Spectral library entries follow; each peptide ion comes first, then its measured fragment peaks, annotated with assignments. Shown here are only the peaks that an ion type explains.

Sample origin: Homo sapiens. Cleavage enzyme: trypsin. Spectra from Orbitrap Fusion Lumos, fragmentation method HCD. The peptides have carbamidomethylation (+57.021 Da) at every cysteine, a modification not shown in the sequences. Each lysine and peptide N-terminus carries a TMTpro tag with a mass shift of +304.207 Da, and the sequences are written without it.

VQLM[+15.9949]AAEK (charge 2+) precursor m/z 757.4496
305.214 = 9 whole tag
376.288 = 12 a1
404.283 = 24 b1
451.320 = 17 y1
532.341 = 18 b2
580.363 = 11 y2
617.431 = 6 a3
645.425 = 18 b3
651.400 = 10 y3
722.437 = 12 y4
725.450 = 100 parent-64(2+)
728.462 = 8 b4-64
792.461 = 5 b4
799.500 = 5 b5-64
805.474 = 15 y5-64
863.498 = 5 b5
870.536 = 6 b6-64
918.558 = 8 y6-64
999.579 = 7 b7-64
1046.617 = 11 y7-64
1063.581 = 4 b7
1110.614 = 5 y7
ID confidence: confident, 99%

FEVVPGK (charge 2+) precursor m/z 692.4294
305.214 = 11 whole tag
424.288 = 5 a1
451.320 = 19 y1
452.283 = 14 b1
508.342 = 3 y2
581.326 = 27 b2
605.395 = 100 y3
652.400 = 7 a3
680.394 = 44 b3
704.463 = 18 y4
751.468 = 6 a4
779.463 = 59 b4
803.532 = 4 y5
932.575 = 6 y6
933.540 = 5 b6
ID confidence: confident, 99%

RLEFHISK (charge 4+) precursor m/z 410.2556
110.071 = 96 H immonium
120.081 = 10 F immonium
231.161 = 7 b1(2+)
305.214 = 13 whole tag
352.224 = 83 b3(2+)
425.758 = 35 b4(2+)
451.320 = 35 y1
494.288 = 61 b5(2+)
538.351 = 100 y2
651.436 = 5 y3
675.446 = 4 a3
686.415 = 13 b3-17
703.441 = 15 b3
822.515 = 11 a4
833.479 = 6 b4-17
850.509 = 15 b4
ID confidence: confident, 99%